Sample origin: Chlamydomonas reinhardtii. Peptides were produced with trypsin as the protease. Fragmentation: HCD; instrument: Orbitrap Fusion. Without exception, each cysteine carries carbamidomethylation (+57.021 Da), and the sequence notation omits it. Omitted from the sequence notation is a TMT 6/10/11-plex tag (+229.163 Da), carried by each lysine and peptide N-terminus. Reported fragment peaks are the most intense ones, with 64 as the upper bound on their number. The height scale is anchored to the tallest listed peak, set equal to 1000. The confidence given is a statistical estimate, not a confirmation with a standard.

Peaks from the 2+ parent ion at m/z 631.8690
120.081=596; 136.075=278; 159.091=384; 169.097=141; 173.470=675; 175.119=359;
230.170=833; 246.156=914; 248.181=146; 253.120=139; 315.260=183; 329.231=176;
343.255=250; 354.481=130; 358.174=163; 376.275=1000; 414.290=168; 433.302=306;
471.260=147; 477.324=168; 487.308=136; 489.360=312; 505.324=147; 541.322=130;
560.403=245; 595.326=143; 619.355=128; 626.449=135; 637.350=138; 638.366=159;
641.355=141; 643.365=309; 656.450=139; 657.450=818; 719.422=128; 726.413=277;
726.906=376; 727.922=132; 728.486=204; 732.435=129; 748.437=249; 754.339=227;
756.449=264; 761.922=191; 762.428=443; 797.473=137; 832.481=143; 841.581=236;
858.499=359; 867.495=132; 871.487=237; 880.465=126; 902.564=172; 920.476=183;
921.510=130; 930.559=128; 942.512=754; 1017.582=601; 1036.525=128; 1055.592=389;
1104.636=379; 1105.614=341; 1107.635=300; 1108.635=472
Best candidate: IALVFEDAR [98%]
Elemental formula: C55[13C]4H96N13[15N]O16
Theoretical neutral mass: 1261.7233 Da
Matched intensity: 24%
Cleavages seen: 6 of 8
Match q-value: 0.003
Species: Chlamydomonas reinhardtii
Peak annotations: 120.081 [Imm-F]; 175.119 [y1]; 230.170 [cleaved tag]; 246.156 [y2]; 315.260 [a1]; 343.255 [b1]; 414.290 [b2]; 626.449 [b4]; 902.564 [b6]; 920.476 [y8]; 1017.582 [b7]